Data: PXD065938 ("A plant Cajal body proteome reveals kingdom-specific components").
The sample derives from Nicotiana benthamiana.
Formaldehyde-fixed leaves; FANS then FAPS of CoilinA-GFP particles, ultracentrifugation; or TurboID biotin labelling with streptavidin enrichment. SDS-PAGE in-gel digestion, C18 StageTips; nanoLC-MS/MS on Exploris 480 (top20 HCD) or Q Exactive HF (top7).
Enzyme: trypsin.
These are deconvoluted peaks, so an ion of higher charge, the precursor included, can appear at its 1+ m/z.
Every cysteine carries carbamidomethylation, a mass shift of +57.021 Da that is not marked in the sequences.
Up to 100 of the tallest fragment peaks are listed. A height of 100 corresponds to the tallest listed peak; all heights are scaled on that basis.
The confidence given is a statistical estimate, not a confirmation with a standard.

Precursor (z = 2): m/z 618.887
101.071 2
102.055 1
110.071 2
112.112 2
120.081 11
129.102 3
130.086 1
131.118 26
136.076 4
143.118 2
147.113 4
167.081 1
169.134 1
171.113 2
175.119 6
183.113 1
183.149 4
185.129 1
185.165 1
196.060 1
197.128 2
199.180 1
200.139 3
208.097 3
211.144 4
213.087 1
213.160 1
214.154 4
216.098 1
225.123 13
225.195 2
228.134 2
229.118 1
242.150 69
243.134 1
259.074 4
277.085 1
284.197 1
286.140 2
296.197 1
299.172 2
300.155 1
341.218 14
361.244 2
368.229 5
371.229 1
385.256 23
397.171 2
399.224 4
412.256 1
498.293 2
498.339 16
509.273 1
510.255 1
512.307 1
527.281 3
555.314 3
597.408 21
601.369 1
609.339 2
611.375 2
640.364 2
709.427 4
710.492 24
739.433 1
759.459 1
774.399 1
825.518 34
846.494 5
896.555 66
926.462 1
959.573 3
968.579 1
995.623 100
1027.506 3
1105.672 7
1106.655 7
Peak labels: 175.12 is y1; 385.26 is y3; 498.34 is y4; 597.41 is y5; 710.49 is y6; 825.52 is y7; 896.56 is y8; 995.62 is y9; 242.15 is b2; 341.22 is b3; 412.26 is b4; 527.28 is b5; 640.36 is b6; 739.43 is b7; 368.23 is y3-NH3; 1105.67 is y10-H2O; 1106.66 is y10-NH3; 225.12 is b2-NH3; 509.27 is b5-H2O; 510.26 is b5-NH3; 214.15 is a2; 143.12 is VA-CO internal; 171.11 is VA internal; 183.15 is IP-CO internal; 185.17 is LV-CO internal; 200.14 is QV-CO internal; 211.14 is IP internal; 213.16 is LV internal; 228.13 is QV internal; 229.12 is DL internal; 286.14 is VAD internal; 299.17 is QVA internal; 300.16 is ADL internal; 399.22 is VADL internal; 101.07 is Imm-Q
Candidate: LQVADLVIPLR - 0.99
Monoisotopic mass: 1235.7602 Da; Matched intensity: 80%; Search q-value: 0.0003